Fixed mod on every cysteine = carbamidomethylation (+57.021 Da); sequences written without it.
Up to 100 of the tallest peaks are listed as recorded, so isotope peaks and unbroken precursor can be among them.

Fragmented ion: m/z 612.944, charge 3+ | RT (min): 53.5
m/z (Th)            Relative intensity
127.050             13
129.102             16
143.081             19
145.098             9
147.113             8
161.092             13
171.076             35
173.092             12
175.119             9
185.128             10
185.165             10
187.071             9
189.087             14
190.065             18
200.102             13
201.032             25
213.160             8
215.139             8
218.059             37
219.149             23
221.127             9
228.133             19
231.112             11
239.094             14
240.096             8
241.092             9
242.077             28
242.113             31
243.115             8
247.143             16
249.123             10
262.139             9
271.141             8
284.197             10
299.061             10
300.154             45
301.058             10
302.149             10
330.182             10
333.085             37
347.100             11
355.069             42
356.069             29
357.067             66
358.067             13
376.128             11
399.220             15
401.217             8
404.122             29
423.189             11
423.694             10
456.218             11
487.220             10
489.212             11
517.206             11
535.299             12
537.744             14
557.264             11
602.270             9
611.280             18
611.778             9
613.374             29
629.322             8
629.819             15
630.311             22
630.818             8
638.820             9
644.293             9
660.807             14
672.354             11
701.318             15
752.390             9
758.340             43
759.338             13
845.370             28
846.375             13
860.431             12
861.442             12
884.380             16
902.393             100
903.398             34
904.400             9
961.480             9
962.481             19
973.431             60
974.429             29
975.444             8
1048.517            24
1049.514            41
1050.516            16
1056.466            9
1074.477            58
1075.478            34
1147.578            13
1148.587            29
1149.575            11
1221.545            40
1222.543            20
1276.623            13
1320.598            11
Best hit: GCDAIVFTAGSGGSTGHDK
Match confidence: secure, 99%
Other candidates: none
Monoisotopic mass: 1835.8108 Da
Explained intensity: 57%
Protein: Epimerase (BATR1942_02740, A0ABM5LUL8)
Protein positions: 66-84
Species: Bacillus atrophaeus
Precursor neutral mass: 1835.810 Da
What each peak is:
  129.102 y1-H2O
  145.098 TA-CO internal
  147.113 y1
  173.092 TA internal
  185.128 AI internal
  185.165 IV-CO internal
  187.071 DA internal
  190.065 a2
  200.102 y3++
  213.160 IV internal
  218.059 b2
  219.149 VF-CO internal
  221.127 FT-CO internal
  231.112 FT-H2O internal
  247.143 VF internal
  249.123 FT internal
  262.139 y2
  284.197 AIV internal
  300.154 DAI internal
  333.085 b3
  347.100 CDA internal
  376.128 a4
  399.220 DAIV internal
  404.122 b4
  423.189 y9++
  423.694 y9++ M+1
  456.218 y4
  487.220 y11++
  489.212 a5
  517.206 b5
  537.744 y12++
  557.264 y5
  602.270 y13-H2O++
  611.280 y13++
  611.778 y13++ M+1
  644.293 y6
  660.807 y14++
  701.318 y7
  758.340 y8
  759.338 y8 M+1
  845.370 y9
  846.375 y9 M+1
  884.380 y10-H2O
  902.393 y10
  903.398 y10 M+1
  904.400 y10 M+2
  973.431 y11
  974.429 y11 M+1
  1056.466 y12-H2O
  1074.477 y12
  1075.478 y12 M+1
  1221.545 y13
  1222.543 y13 M+1
Probable second peptide in the scan: STAAGAVQVSTSTHFAAAR/3 at m/z 611.65, with y1 175.119, b2 189.087, y5 535.299, y6 672.354, y8 860.431, y9 961.480, y10 1048.517, y11 1147.578

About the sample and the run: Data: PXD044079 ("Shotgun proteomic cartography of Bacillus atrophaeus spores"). The sample was obtained from Bacillus atrophaeus ATCC 9372. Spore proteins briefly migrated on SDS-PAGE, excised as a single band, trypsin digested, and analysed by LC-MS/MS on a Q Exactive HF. Sample conditions: strain: ATCC 9372; material: spores; extract: SDS-PAGE single band, trypsin digest. Protease: trypsin. Data were collected on Q Exactive HF.